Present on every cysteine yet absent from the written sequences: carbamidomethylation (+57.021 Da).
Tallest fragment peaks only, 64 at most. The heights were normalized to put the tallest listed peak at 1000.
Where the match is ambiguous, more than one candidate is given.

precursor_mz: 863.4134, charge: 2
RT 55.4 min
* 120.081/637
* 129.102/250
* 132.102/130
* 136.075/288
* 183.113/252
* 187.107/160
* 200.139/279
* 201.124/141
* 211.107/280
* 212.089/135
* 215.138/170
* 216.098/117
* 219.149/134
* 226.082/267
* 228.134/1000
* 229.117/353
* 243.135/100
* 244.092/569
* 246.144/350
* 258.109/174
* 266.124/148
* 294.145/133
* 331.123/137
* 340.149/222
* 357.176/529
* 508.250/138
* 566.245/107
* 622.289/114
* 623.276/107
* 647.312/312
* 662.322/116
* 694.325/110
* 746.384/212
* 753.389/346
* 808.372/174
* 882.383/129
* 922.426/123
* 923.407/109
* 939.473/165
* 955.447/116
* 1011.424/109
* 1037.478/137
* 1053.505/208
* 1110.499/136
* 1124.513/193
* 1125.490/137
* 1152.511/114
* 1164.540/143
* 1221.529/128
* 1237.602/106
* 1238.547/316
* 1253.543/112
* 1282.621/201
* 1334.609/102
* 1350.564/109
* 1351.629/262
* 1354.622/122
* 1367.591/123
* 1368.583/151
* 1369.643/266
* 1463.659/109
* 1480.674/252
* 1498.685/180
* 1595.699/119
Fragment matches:
132.102	y1
246.144	y2
753.389	y6
939.473	y7
1053.505	y8
1282.621	y10
1369.643	y11
1498.685	y12
228.134	b2
357.176	b3
1110.499	b9
1238.547	b10
1351.629	b11
1480.674	b12
229.117	y2-NH3
922.426	y7-NH3
1164.540	y9-NH3
1595.699	y13-NH3
211.107	b2-NH3
340.149	b3-NH3
1221.529	b10-NH3
1334.609	b11-NH3
1463.659	b12-NH3
200.139	a2
215.138	int LE-CO
216.098	int NE-CO
226.082	int NE-H2O
243.135	int LE
244.092	int NE
266.124	int HQ
331.123	int NES
508.250	int HQLE
566.245	int QNWH
Best hit: INESTQNWHQLENI [99%]
Formula: C74H112N22O26 | Intensity explained: 60% | Bond coverage: 11 of 13 | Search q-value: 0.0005 | Protein match: Calponin-1 (CNN1, P51911) | Residues: 75-88 | Measured neutral mass: 1724.812 Da | Specificity: one end was not made by the enzyme

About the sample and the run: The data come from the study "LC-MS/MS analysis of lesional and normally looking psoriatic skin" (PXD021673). organism=Homo sapiens. Digestion protease: trypsin. Fragmentation by HCD; spectra measured on Q Exactive.